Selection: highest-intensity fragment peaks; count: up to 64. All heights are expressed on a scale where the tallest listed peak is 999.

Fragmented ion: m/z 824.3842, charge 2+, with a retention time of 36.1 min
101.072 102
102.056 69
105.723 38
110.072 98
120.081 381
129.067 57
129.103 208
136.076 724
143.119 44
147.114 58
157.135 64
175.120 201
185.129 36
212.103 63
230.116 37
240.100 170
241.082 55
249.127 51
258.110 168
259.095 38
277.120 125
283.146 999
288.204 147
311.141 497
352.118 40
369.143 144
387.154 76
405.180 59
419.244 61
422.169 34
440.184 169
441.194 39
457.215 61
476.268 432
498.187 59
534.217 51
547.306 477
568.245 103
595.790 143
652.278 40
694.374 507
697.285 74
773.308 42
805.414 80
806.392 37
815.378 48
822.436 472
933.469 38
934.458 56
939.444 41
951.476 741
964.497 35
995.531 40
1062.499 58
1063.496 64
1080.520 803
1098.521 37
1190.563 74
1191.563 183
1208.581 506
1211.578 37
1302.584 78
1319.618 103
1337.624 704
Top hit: YFEQEEQFAGMLR
P(correct): 0.99
Modified residues: none; Theoretical neutral mass: 1646.7399 Da; Mass error: +8.5 ppm; Cleavages seen: 11 of 12; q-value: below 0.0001; From protein: Exopolyphosphatase (C3Y92_16750, A0A4P6HQ17); Precursor neutral mass: 1646.754 Da; Stretches of unproven order: Y1-F2
Peak labels:
- 101.072: Imm-Q
- 102.056: Imm-E
- 120.081: Imm-F
- 129.067: int AG
- 136.076: Imm-Y
- 175.120: y(1)
- 230.116: int EQ-CO
- 240.100: int EQ-H2O
- 241.082: int EE-H2O
- 249.127: int FE-CO
- 258.110: int EQ
- 259.095: int EE
- 277.120: int FE
- 283.146: a(2)
- 288.204: y(2)
- 311.141: b(2)
- 369.143: int EQE-H2O
- 387.154: int EQE
- 405.180: int FEQ
- 419.244: y(3)
- 440.184: b(3)
- 476.268: y(4)
- 547.306: y(5)
- 568.245: b(4)
- 595.790: y(10)-H2O^2+
- 694.374: y(6)
- 697.285: b(5)
- 805.414: y(7)-NH3
- 815.378: prec-H2O^2+
- 822.436: y(7)
- 933.469: y(8)-H2O
- 934.458: y(8)-NH3
- 951.476: y(8)
- 1063.496: y(9)-NH3
- 1080.520: y(9)
- 1190.563: y(10)-H2O
- 1191.563: y(10)-NH3
- 1208.581: y(10)
- 1319.618: y(11)-H2O
- 1337.624: y(11)

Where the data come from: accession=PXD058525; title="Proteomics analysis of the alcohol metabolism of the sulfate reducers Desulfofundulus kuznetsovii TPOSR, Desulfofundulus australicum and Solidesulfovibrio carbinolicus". Sample details: material: cells; genotype: wild type; treatment: electron donor: methanol; dose: 20 mM; medium: sulfate basal medium with cobalt and vitamin B12; time: mid-exponential phase. Protease used: trypsin. Precursors were fragmented using HCD; instrument: Orbitrap Exploris 480.